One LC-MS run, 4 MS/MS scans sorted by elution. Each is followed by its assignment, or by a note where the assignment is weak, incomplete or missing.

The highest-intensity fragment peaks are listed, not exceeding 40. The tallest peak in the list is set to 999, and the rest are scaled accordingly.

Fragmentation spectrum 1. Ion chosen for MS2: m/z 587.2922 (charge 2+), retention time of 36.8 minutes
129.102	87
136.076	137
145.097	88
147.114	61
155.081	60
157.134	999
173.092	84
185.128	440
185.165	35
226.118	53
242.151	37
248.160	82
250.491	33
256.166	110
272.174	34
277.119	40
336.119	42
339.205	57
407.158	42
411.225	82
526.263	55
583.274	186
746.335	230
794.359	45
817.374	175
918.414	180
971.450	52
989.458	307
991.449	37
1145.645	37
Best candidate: AIATAYGDYTK [near certain]
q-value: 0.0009
Peptide ends: one end was not made by the enzyme
Order not fixed by the main ion series: A1-I2, G7-D8
Assigned peaks:
129.102 y1-H2O
136.076 Imm-Y
145.097 internal AT-CO
147.114 y1
155.081 internal AT-H2O
157.134 a2
173.092 internal AT
185.128 b2
248.160 y2
256.166 b3
336.119 internal YGD
339.205 b4-H2O
407.158 internal AYGD
411.225 y3
583.274 y5
746.335 y6
817.374 y7
918.414 y8
971.450 y9-H2O
989.458 y9

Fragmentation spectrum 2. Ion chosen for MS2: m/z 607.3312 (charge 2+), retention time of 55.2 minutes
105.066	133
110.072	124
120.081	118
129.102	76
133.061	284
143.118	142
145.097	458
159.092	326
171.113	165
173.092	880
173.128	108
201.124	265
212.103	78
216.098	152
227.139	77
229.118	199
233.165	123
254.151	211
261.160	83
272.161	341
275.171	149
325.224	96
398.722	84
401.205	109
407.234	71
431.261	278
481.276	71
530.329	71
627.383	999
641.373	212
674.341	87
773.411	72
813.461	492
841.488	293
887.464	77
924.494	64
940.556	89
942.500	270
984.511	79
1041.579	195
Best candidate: TAVEWPVGVGAK [near certain]
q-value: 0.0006
Peptide ends: one end was not made by the enzyme
Order not fixed by the main ion series: T1-A2, G8-V9, G10-K12
Assigned peaks:
129.102 y1-H2O
143.118 internal AV-CO
145.097 a2
159.092 Imm-W
171.113 internal AV
173.092 b2
201.124 y2-NH3
229.118 internal VE
254.151 b3-H2O
272.161 b3
275.171 y3
398.722 y8-NH3^2
401.205 b4
407.234 y8^2
431.261 y5
481.276 internal PVGVGA
530.329 y6
627.383 y7
813.461 y8
924.494 y9-H2O
942.500 y9
1041.579 y10

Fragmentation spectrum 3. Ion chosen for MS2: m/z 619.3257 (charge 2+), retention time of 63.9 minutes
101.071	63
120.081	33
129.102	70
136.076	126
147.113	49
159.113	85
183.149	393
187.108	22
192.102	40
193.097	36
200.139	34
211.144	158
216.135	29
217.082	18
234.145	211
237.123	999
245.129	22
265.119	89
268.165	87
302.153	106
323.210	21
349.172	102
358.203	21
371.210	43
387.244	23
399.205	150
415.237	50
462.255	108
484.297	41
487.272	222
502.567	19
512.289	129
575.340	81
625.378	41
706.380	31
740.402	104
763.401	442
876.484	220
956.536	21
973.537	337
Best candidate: not identified

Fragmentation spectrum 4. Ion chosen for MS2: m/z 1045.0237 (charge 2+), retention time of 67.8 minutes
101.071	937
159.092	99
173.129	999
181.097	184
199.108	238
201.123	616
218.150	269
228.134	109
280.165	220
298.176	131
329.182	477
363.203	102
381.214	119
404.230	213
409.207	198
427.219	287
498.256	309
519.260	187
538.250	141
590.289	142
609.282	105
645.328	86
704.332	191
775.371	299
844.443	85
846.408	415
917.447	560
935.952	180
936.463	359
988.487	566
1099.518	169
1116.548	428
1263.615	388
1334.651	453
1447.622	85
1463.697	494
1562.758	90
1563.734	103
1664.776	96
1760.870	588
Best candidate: unassigned

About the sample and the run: The digest was prepared with trypsin. Instrument and fragmentation method: Orbitrap Fusion Lumos, HCD.